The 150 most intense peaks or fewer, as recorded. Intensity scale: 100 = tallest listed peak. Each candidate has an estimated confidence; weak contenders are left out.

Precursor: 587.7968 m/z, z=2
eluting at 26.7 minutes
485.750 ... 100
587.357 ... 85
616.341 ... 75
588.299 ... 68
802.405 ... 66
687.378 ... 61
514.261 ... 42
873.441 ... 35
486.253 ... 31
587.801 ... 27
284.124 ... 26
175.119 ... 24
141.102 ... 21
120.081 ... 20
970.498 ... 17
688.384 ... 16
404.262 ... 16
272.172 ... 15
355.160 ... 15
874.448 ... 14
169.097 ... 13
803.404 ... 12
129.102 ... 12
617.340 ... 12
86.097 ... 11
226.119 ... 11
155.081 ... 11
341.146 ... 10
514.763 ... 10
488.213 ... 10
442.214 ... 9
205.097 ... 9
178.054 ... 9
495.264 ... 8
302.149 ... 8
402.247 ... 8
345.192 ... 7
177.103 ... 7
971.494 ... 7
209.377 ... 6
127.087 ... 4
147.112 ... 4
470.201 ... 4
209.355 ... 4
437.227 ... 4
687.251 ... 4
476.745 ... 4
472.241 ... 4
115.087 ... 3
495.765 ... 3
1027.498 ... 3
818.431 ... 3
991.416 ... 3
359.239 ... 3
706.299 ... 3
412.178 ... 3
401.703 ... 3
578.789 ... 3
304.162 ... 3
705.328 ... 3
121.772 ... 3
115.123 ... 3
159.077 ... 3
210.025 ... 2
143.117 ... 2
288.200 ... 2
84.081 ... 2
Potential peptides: {"FGPADAPDTKR": "very strong"}
Modified residues: none
Formula: C51H79N15O17
Precursor error: +1.0 ppm
Share of listed intensity explained: 69%
Protein's organism: Amycolatopsis mediterranei
Observed mass: 1173.579 Da
Explained peaks:
imm(K-NH3): 84.081
imm(F): 120.081
GP-CO internal: 127.087
PA-CO internal: 141.102
GP internal: 155.081
PA internal: 169.097
y(1): 175.119
a(2): 177.103
b(2): 205.097
GPA internal: 226.119
PAD internal: 284.124
b(3): 302.149
GPAD internal: 341.146
PADA internal: 355.160
y(7)²⁺: 401.703
y(3): 404.262
y(8)²⁺: 437.227
b(5)-H2O: 470.201
y(9)-H2O²⁺: 476.745
y(9)²⁺: 485.750
y(9)²⁺ iso1: 486.253
b(5): 488.213
y(10)²⁺: 514.261
y(10)²⁺ iso1: 514.763
parent-H2O²⁺: 578.789
y(5): 616.341
y(5) iso1: 617.340
y(6): 687.378
y(6) iso1: 688.384
y(7): 802.405
y(7) iso1: 803.404
y(8): 873.441
y(8) iso1: 874.448
y(9): 970.498
y(9) iso1: 971.494

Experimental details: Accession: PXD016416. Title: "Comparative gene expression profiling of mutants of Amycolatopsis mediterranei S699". This sample is of Amycolatopsis mediterranei S699 origin. Sample details: material: cells. Protease for the digest: trypsin. The measurements were made on Q Exactive.